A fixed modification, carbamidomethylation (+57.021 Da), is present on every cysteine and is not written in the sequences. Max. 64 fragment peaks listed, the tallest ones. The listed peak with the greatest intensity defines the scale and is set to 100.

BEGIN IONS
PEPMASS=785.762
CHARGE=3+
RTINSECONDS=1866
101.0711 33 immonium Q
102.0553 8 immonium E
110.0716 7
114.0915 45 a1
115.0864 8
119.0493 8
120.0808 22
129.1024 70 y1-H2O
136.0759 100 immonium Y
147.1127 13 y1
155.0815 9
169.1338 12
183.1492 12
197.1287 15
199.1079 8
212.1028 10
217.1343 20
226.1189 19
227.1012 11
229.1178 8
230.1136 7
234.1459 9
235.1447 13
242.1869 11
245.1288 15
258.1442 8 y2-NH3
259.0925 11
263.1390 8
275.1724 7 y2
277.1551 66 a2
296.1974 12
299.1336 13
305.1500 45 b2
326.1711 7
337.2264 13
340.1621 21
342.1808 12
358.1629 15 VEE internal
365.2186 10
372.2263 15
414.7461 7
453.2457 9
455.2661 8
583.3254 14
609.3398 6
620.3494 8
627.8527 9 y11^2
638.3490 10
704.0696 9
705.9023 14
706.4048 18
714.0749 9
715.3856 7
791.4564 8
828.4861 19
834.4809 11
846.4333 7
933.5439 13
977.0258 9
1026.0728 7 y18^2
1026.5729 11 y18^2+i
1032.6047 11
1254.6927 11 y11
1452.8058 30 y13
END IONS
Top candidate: (ac)-VYVEELKPTPEGDLEILLQK
Estimated probability: 35%

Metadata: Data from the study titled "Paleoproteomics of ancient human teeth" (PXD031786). Material from Homo sapiens was analysed. Proteolytic enzyme: trypsin. The instrument used was Orbitrap Exploris 480.